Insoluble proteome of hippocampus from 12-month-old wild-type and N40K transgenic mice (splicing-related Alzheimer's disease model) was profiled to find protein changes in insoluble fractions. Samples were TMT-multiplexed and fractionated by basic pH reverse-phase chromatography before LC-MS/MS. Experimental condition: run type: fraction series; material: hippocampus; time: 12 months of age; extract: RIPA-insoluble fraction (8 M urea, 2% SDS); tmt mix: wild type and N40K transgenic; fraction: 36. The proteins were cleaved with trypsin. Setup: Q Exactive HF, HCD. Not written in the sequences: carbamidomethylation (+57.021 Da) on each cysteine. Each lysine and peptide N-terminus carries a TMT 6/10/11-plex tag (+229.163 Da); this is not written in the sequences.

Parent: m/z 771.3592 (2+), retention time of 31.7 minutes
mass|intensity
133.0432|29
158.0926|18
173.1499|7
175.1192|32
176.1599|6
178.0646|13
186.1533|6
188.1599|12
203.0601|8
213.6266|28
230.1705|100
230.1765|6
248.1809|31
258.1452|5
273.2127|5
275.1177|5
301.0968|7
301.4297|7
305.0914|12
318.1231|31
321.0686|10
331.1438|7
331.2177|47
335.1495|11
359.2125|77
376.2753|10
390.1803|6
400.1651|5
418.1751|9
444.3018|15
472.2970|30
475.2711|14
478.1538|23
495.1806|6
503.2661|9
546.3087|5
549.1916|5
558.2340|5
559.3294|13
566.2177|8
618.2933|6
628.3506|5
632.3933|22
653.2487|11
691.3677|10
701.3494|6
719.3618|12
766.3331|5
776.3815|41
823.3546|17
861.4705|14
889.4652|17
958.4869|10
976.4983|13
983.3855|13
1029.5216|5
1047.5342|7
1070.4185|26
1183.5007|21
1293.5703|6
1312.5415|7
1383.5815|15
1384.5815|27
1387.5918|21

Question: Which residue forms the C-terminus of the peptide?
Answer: Arginine, written R.

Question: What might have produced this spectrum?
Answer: EISCGLSACCR (confident, 99%)

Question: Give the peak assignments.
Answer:
133.04,immonium C(cam)
158.09,y1-NH3
175.12,y1
230.17,intact tag
258.15,internal GLS
305.09,internal SCG
318.12,y2-NH3
321.07,internal CC
331.14,internal CGL
331.22,a1
335.15,y2
359.21,b1
418.18,internal ISCG
444.30,a2
472.30,b2
478.15,y3-NH3
495.18,y3
549.19,y4-NH3
559.33,b3
566.22,y4
653.25,y5
691.37,a4
701.35,b4-H2O
719.36,b4
766.33,y6
776.38,b5
823.35,y7
861.47,a6
889.47,b6
958.49,b7-H2O
976.50,b7
983.39,y8
1029.52,b8-H2O
1047.53,b8
1070.42,y9
1183.50,y10